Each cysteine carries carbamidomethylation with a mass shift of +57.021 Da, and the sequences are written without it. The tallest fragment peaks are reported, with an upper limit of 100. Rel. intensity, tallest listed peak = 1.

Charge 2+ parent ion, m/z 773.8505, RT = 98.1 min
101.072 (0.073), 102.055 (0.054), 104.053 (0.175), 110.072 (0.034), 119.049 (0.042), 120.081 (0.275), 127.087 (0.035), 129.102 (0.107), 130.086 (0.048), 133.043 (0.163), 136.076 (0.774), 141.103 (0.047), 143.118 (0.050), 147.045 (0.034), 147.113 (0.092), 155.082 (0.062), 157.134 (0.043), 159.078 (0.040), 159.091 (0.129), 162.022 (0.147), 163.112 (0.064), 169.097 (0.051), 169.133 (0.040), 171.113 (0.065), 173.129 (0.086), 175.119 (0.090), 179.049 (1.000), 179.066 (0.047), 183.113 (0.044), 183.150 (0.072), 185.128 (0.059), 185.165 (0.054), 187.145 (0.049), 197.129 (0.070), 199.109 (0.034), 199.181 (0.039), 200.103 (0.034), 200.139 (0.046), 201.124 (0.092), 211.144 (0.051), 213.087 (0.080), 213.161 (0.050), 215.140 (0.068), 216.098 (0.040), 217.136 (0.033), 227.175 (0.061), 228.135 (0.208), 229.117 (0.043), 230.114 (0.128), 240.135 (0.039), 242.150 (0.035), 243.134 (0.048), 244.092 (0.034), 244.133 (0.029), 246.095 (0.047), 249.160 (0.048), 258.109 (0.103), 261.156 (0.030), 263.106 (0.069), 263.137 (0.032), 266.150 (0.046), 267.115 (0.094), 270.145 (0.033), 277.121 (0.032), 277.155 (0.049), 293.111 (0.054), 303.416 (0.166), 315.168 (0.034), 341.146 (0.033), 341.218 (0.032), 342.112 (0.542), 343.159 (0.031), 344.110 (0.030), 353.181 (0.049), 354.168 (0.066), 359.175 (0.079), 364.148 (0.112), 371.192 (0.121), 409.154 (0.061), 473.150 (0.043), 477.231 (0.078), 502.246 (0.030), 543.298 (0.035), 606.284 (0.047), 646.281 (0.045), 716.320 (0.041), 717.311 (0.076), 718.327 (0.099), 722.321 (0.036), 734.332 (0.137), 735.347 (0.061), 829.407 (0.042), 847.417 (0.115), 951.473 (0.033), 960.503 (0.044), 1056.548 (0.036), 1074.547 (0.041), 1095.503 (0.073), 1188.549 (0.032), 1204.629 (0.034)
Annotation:
a1: 101.072
imm. E: 102.055
imm. M: 104.053
imm. C(cam): 133.043
imm. Y: 136.076
int AI-CO: 157.134
y1: 179.049
int AI: 185.128
int IL-CO: 199.181
int LN-CO: 200.139
int EL-CO: 215.140
int IL: 227.175
int LN: 228.135
a2: 230.114
int EL: 243.134
int LY-CO: 249.160
b2: 258.109
int LY: 277.155
int YE: 293.111
int ILN: 341.218
y2: 342.112
b3-H2O: 353.181
b3-NH3: 354.168
int LNM: 359.175
int YEA: 364.148
b3: 371.192
int NMY: 409.154
y3: 473.150
int LYEA: 477.231
b6-H2O: 716.320
b6-NH3: 717.311
b6: 734.332
b7-H2O: 829.407
b7: 847.417
b8: 960.503
b9: 1074.547
b10-NH3: 1188.549
Sequences that fit:
  QELYEAILNMYC | 99%
PTMs: only the fixed ones | Theoretical neutral mass: 1545.6844 Da | Mass error: +1.4 ppm | Cleavages seen: 8 of 11 | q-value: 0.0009 | Measured neutral mass: 1545.686 Da | Order taken from the database: Q1-E2, Y4-A6

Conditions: The enzyme used for digestion was trypsin. Ion dissociation was performed by HCD.